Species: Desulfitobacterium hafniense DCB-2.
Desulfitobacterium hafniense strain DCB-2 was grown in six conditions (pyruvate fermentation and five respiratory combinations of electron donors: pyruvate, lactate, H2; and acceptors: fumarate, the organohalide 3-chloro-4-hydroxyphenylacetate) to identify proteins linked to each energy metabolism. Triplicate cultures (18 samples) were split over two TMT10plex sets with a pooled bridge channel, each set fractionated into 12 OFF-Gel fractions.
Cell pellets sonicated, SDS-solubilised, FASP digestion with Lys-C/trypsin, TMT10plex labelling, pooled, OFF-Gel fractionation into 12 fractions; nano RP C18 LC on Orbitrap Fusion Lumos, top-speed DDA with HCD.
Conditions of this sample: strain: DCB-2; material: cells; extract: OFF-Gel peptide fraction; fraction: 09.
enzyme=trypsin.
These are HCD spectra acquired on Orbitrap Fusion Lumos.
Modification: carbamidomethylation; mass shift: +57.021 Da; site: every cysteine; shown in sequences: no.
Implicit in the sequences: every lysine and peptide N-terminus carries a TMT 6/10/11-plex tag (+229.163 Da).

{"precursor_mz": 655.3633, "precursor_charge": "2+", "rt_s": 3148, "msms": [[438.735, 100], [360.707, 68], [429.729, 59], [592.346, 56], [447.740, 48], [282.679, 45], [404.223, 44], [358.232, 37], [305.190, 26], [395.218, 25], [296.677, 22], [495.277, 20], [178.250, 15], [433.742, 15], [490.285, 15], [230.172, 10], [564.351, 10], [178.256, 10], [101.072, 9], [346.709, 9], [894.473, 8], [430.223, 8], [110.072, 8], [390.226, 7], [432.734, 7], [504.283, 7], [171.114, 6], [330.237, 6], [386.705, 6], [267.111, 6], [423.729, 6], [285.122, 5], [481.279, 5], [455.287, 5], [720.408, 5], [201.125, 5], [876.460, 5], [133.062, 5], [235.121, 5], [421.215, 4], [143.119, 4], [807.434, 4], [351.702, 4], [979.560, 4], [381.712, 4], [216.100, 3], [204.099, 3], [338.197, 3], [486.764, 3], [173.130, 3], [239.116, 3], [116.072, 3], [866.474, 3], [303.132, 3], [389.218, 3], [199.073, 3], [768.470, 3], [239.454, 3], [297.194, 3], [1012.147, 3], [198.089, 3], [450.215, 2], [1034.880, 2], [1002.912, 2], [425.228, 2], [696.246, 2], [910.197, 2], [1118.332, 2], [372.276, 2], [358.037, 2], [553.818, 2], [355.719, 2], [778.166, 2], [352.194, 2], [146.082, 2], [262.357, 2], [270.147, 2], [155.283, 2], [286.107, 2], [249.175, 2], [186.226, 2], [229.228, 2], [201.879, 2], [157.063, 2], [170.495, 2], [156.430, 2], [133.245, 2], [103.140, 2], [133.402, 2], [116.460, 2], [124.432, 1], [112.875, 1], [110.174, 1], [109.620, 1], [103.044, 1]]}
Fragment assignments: 133.062: y2; 204.099: y3; 358.232: b1; 455.287: b2; 592.346: b3; 720.408: b4; 807.434: b5; 404.223: b5++; 894.473: b6; 447.740: b6++; 504.283: b7++; 553.818: b8++; 395.218: b5-H2O++; 876.460: b6-H2O; 438.735: b6-H2O++; 495.277: b7-H2O++; 330.237: a1; 564.351: a3; 866.474: a6; 143.119: internal VA-CO; 171.114: internal VA; 173.130: internal SI-CO; 198.089: internal QS-H2O; 201.125: internal SI; 216.100: internal QS; 235.121: internal PH; 285.122: internal QSS-H2O; 303.132: internal QSS; 450.215: internal PHQS; 101.072: Q immonium; 110.072: H immonium; 230.172: intact tag
Candidate: QPHQSSIVAGG - 99%
Modifications: only the fixed ones | Monoisotopic mass: 1308.6989 Da | Share of listed intensity explained: 51% | Bond coverage: 9 of 10 | From protein: Hydrogen:quinone oxidoreductase (Dhaf_2742, B8FWF6) | Residues: 195-205 | Organism: Desulfitobacterium hafniense | Observed mass: 1308.712 Da | Peptide ends: one end was not made by the enzyme | Residues whose order the peaks leave open: none